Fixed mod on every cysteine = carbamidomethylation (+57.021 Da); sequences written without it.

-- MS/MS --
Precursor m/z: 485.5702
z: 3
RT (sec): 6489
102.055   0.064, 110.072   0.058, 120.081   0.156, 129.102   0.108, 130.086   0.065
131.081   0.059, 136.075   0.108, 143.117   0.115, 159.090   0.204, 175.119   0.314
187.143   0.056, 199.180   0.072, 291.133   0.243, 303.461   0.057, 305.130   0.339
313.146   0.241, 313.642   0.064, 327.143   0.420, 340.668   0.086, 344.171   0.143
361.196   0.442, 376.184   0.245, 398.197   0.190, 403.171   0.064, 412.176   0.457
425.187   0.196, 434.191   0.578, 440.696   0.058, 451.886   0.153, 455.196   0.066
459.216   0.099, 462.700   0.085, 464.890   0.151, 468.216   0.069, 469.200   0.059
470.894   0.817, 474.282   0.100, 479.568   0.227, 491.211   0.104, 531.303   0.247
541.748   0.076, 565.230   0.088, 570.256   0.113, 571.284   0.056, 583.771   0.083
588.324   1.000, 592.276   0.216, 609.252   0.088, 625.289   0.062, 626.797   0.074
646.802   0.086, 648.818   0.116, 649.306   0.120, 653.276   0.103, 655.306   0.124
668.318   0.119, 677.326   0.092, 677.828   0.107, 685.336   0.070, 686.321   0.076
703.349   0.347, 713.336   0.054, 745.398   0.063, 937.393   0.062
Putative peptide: TGLTIEVDGGIWR + a calcium ion in place of two protons (+37.947 Da) (site open), fairly confident
Protein match: Elongation factor P (efp, A0ABM5LYV7) | Location: 9-21 | Precursor neutral mass: 1453.689 Da
Assignments:
588.324,y5
361.196,y2
703.349,y6
175.119,y1
531.303,y4
479.568,precursor-H2O+++
592.276,y10++
159.090,immonium W
451.886,y12+++
344.171,y2-NH3
668.318,y12-H2O++
648.818,y11++
677.828,y12++ iso1
653.276,b6
474.282,y3
677.326,y12++
583.771,y10-NH3++
541.748,y9++
686.321,y6-NH3
685.336,y6-H2O
625.289,a6
131.081,a2

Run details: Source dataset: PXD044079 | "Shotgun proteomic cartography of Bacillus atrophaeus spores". Sample organism: Bacillus atrophaeus ATCC 9372. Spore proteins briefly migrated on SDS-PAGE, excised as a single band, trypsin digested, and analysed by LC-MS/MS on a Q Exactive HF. Experimental condition: strain: ATCC 9372; material: spores; extract: SDS-PAGE single band, trypsin digest. Protease used: trypsin. Analysis was carried out on Q Exactive HF.